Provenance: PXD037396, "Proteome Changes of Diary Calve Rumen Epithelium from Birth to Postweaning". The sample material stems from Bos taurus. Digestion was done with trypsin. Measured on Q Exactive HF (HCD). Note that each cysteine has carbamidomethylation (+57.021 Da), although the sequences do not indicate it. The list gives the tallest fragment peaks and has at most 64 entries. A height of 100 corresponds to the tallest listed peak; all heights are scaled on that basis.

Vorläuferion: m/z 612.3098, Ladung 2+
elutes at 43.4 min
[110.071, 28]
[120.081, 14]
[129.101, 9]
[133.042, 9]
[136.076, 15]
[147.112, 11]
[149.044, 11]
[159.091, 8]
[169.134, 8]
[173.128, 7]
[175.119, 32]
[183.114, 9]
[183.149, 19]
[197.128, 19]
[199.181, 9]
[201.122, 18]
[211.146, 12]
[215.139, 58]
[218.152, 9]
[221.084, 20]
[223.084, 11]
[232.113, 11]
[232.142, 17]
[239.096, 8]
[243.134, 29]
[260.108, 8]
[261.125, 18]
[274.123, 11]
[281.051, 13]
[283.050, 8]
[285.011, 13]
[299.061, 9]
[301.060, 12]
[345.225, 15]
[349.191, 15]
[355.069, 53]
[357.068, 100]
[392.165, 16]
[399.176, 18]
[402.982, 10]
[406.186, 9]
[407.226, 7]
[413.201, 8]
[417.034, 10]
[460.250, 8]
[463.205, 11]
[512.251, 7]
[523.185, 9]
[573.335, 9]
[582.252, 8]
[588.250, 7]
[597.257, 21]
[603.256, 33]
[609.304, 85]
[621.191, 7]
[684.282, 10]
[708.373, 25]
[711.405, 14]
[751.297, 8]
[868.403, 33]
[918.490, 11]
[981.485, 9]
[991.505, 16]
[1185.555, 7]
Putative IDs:
  ELICVPYMAK (confidence 0.50)
  EIICVPYMAK (confidence 0.50)
Precursor neutral mass: 1222.605 Da
Fragment ions under the best match: y5 at 609.304, a2 at 215.139, y7 at 868.403, b2 at 243.134, y6 at 708.373, y2-NH3 at 201.122, internal PYM at 392.165, y3 at 349.191, imm. Y at 136.076, y1 at 147.112, y8 at 981.485, y1-H2O at 129.101, imm. C(cam) at 133.042, y2 at 218.152, y4 at 512.251